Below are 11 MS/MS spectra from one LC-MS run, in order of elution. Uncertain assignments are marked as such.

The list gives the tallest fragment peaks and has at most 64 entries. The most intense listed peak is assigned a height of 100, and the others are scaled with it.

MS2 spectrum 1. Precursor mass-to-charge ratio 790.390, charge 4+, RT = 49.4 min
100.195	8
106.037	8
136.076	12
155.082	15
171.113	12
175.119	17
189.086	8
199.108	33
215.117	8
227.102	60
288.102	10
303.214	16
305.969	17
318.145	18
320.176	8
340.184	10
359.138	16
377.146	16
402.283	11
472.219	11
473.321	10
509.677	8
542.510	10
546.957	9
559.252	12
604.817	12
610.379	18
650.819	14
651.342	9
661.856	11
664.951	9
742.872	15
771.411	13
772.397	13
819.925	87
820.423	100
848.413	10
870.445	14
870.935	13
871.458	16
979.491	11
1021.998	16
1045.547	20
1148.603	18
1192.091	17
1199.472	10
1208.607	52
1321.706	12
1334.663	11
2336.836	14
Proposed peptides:
#1 MSSAISPTPEISSETPGYIYSSNFHAVKR isolated at M+2	very strong, 99%
What each peak is: 136.08 -> imm(Y) | 155.08 -> int(PG) | 171.11 -> int(AV) | 175.12 -> y1 | 199.11 -> int(PT) | 227.10 -> int(PE) | 288.10 -> b3-H2O | 303.21 -> y2 | 318.15 -> int(PGY) | 320.18 -> y8+++ | 359.14 -> b4-H2O | 377.15 -> b4 | 402.28 -> y3 | 472.22 -> b5-H2O | 473.32 -> y4 | 546.96 -> y14+++ | 559.25 -> b6-H2O | 604.82 -> y10++ | 610.38 -> y5 | 742.87 -> y12++ | 771.41 -> y13++ | 819.93 -> y14++ | 820.42 -> y14++ isotope | 870.45 -> y15++ | 1022.00 -> y18++ | 1045.55 -> y9 | 1208.61 -> y10 | 1321.71 -> y11

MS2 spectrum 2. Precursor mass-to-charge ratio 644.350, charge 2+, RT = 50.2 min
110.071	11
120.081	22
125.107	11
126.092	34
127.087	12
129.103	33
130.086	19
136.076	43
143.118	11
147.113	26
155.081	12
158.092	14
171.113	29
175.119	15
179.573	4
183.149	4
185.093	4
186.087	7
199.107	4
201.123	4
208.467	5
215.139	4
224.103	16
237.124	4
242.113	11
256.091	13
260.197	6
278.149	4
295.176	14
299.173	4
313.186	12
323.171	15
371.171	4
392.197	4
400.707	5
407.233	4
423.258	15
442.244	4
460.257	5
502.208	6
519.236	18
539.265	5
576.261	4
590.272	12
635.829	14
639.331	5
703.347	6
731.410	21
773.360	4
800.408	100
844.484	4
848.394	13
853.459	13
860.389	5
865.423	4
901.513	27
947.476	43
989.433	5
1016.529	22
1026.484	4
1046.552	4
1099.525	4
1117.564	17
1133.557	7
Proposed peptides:
#1 [Acetyl]-KTYTLTDYLK	strong, 90%
What each peak is: 129.10 -> y1-H2O | 130.09 -> y1-NH3 | 136.08 -> imm(Y) | 143.12 -> a1 | 147.11 -> y1 | 171.11 -> b1 | 260.20 -> y2 | 407.23 -> a3 | 423.26 -> y3 | 519.24 -> b4-NH3 | 635.83 -> precursor-NH3++ | 639.33 -> y5 | 848.39 -> b7-NH3 | 853.46 -> y7 | 865.42 -> b7 | 1016.53 -> y8 | 1117.56 -> y9

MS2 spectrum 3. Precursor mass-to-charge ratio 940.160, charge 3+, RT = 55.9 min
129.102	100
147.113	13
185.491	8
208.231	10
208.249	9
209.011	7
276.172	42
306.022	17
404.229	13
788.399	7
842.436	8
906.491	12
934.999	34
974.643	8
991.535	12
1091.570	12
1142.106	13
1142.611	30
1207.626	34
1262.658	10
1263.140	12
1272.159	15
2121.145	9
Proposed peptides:
#1 FKQMTEAIGPSTIRDLAVAGPEMQVK isolated at M+1	strong, 90%
What each peak is: 129.10 -> y1-H2O | 147.11 -> y1 | 276.17 -> b2 | 404.23 -> b3 | 788.40 -> y7 | 906.49 -> y17++ | 935.00 -> y18++ | 991.54 -> y19++ | 1091.57 -> y21++ | 1142.11 -> y22++ | 1142.61 -> y11 | 1207.63 -> y23++ | 1262.66 -> y24-H2O++ | 1263.14 -> y24-NH3++

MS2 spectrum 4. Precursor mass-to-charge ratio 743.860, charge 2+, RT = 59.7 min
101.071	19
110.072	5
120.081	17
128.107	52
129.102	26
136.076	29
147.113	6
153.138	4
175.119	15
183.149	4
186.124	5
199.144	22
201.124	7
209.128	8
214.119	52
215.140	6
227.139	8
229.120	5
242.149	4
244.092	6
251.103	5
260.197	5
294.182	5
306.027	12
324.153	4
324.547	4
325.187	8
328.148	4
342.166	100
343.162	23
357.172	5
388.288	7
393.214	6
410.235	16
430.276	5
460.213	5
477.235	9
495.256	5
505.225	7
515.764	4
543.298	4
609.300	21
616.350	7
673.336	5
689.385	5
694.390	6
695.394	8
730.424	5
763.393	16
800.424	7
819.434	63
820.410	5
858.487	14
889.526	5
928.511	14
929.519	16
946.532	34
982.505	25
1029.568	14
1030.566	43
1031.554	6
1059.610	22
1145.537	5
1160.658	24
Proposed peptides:
#1 [Acetyl]-LADYYPINSNFK	strong, 85%
What each peak is: 120.08 -> imm(F) | 128.11 -> a1 | 129.10 -> y1-H2O | 136.08 -> imm(Y) | 147.11 -> y1 | 199.14 -> a2 | 209.13 -> b2-H2O | 227.14 -> b2 | 294.18 -> y2 | 324.15 -> b3-H2O | 325.19 -> int(PIN) | 342.17 -> b3 | 477.24 -> a4 | 495.26 -> y4 | 505.23 -> b4 | 609.30 -> y5 | 819.43 -> y7 | 982.51 -> y8

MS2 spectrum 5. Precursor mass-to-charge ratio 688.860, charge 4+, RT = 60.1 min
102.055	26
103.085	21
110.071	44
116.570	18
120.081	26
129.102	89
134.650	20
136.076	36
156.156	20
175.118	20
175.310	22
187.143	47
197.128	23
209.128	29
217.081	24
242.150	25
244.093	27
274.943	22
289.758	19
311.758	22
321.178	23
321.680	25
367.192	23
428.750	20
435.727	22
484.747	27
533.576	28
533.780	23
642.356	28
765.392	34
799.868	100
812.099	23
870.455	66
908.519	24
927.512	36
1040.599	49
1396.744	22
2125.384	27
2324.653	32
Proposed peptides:
#1 RPLKMEDPVC[Carbamidomethyl]ENEILATLHAISSK isolated at M+1	strong, 90%
What each peak is: 102.06 -> imm(E) | 110.07 -> imm(H) | 129.10 -> y1-H2O | 175.12 -> b3-H2O++ | 197.13 -> int(PV) | 244.09 -> int(EN) | 321.18 -> y3 | 321.68 -> y6++ | 428.75 -> y8++ | 435.73 -> b7++ | 533.58 -> b13+++ | 533.78 -> b9++ | 642.36 -> y6 | 799.87 -> b13++ | 870.46 -> b7 | 927.51 -> y9 | 1040.60 -> y10

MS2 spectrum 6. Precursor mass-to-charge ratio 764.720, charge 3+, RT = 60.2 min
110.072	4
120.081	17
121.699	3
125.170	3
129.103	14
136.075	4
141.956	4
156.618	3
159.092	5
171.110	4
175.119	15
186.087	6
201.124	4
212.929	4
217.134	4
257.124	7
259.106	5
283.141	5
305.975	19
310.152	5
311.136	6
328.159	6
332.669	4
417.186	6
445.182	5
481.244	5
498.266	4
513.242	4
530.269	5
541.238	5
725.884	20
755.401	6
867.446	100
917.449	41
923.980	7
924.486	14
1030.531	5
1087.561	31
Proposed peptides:
#1 GSNWIPADSFQDRVTSELLR isolated at M+1	strong, 90%
What each peak is: 120.08 -> imm(F) | 159.09 -> imm(W) | 175.12 -> y1 | 201.12 -> int(VT) | 259.11 -> b3 | 417.19 -> a4 | 445.18 -> b4 | 541.24 -> b5-NH3 | 725.88 -> y12++ | 867.45 -> y15++ | 923.98 -> y16++ | 924.49 -> y16++ isotope

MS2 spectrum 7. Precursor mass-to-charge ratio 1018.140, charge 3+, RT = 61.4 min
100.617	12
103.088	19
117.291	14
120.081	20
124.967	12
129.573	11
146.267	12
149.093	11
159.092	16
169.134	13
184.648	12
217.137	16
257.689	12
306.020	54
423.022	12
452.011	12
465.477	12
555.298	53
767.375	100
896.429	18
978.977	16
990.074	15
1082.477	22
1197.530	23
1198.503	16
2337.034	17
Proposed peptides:
#1 LMDFAIERGDTEGTFGLDWEPDSGHVR isolated at M+2	weak, 60%
What each peak is: 120.08 -> imm(F) | 159.09 -> imm(W) | 217.14 -> a2 | 555.30 -> y5 | 767.38 -> y7 | 896.43 -> y8 | 1197.53 -> y10

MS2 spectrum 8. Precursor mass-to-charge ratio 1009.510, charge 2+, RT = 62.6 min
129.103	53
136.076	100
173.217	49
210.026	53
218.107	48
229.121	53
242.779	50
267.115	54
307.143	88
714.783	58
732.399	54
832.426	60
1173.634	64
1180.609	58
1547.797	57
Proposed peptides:
#1 AYVNRLDLLDQVFYC[Carbamidomethyl]K isolated at M+1	moderate, 80%
#2 AYVNRLDLLDQ[Deamidated]VFYC[Carbamidomethyl]K	very weak, 5%
The extra dalton could be deamidation or an isotope peak.
What each peak is, assuming the first: 129.10 -> y1-H2O | 136.08 -> imm(Y) | 307.14 -> y2 | 832.43 -> b7 | 1173.63 -> b10 | 1547.80 -> b13

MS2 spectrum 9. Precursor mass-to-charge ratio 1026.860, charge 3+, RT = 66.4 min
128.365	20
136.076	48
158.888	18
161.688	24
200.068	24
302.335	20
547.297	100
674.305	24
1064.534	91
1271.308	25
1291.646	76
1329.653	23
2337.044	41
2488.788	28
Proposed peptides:
#1 LGYSDITIFEKQEYVGGLSTSEIPQFR isolated at M+1	weak, 55%
What each peak is: 136.08 -> imm(Y) | 547.30 -> y4 | 1064.53 -> y9 | 1291.65 -> y12

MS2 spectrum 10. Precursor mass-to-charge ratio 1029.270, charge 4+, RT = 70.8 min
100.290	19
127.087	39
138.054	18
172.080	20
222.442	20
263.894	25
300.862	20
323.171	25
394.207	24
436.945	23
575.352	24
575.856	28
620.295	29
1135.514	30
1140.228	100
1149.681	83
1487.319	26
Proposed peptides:
#1 GPPAAWDPPPAEREAVDTGDIFESFSSHPPLILPLGSSR isolated at M+1	weak, 60%
What each peak is: 127.09 -> a2 | 323.17 -> b4 | 394.21 -> b5 | 575.35 -> y11++ | 575.86 -> y11++ isotope | 1140.23 -> y32+++ | 1149.68 -> y11

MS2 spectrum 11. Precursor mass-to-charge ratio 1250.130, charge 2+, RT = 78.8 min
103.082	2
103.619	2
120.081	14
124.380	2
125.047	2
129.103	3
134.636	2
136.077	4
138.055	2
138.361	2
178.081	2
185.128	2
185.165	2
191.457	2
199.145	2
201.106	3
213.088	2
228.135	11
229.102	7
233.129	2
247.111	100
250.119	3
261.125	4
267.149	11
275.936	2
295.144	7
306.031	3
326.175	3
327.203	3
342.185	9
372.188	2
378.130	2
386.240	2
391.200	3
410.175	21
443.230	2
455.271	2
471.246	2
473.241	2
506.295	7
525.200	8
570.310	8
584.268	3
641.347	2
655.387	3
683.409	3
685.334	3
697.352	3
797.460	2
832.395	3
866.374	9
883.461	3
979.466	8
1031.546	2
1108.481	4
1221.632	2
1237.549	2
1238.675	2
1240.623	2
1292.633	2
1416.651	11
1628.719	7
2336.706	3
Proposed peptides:
#1 FFDDPMLLELAKQDVVLNYPM isolated at M+1	strong, 85%
What each peak is: 120.08 -> imm(F) | 136.08 -> imm(Y) | 185.13 -> int(LA) | 199.15 -> int(VV) | 213.09 -> int(DP) | 228.14 -> int(LN) | 229.10 -> y2-H2O | 233.13 -> int(YP-CO) | 247.11 -> y2 | 261.13 -> int(YP) | 267.15 -> a2 | 295.14 -> b2 | 327.20 -> int(VLN) | 342.19 -> int(PML) | 372.19 -> int(KQD) | 378.13 -> int(FDD) | 391.20 -> int(LNY) | 410.18 -> b3 | 455.27 -> int(PMLL) | 525.20 -> b4 | 832.40 -> b14++ | 866.37 -> b7 | 979.47 -> b8 | 1108.48 -> b9 | 1240.62 -> precursor-H2O++ | 1292.63 -> b11

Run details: The sample under study is from Homo sapiens. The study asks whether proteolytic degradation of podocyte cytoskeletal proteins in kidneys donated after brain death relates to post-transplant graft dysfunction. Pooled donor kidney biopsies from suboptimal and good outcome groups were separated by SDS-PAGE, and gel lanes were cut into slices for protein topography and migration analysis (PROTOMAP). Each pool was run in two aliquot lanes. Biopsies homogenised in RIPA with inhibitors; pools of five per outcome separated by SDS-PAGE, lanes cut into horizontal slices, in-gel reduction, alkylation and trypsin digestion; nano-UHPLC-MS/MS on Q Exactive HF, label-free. Conditions of this sample: run type: fraction series; material: kidney cortex biopsy, pooled; fraction: gel slice 07. The proteins underwent trypsin digestion. What were the spectra measured on? Q Exactive HF.